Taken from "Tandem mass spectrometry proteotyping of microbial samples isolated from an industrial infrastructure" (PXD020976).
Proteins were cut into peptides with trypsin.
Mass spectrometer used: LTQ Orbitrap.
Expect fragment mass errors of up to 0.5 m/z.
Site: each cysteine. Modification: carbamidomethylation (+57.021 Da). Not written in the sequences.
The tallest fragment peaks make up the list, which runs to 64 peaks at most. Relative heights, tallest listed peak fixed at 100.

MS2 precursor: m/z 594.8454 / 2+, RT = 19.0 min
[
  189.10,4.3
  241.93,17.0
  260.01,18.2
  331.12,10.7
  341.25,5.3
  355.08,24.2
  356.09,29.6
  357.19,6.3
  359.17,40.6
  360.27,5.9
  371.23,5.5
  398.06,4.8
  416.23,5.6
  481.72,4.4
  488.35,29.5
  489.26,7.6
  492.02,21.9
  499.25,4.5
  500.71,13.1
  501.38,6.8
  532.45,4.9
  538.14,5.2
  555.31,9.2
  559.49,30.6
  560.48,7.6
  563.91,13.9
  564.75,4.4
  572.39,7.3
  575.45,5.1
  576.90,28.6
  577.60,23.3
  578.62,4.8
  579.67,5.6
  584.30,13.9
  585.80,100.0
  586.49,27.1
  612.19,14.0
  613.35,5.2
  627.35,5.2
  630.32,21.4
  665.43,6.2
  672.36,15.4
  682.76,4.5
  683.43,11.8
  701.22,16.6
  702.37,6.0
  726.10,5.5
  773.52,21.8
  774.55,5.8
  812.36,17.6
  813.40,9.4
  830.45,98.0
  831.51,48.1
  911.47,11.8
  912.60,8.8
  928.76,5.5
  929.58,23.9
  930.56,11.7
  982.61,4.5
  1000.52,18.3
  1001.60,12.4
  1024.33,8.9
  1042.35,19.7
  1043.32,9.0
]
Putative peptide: STAVGTIAEVLK - firm
Modifications: none | Chemical formula: C52H93N13O18 | Error: +0.1 ppm | Matched intensity: 66% | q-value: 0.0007 | From protein: Karyopherin Kap123 (LEL_00309, A0A168JR29) | Order not shown by the fragments: S1-T2, A3-V4, E9-L11
Peak assignments:
ion	m/z
y4	488.35
y5	559.49
y6	672.36
y7	773.52
y8	830.45
y10	1000.52
y10++	500.71
b2	189.10
b5	416.23
b7	630.32
b8	701.22
b11	1042.35
y10-H2O	982.61
b3-H2O	241.93
b5-H2O	398.06
b6-H2O	499.25
b7-H2O	612.19
b8-H2O	683.43
a4	331.12
b3 or y2	260.01
b4 or y3	359.17
b9-H2O or y8-H2O	812.36
b10-H2O or y9-H2O	911.47
y9 or b10	929.58
precursor-H2O++	585.80
y5 isotope	560.48
b7-H2O isotope	613.35
b8 isotope	702.37
y7 isotope	774.55
y8 isotope	831.51
y10 isotope	1001.60
b11 isotope	1043.32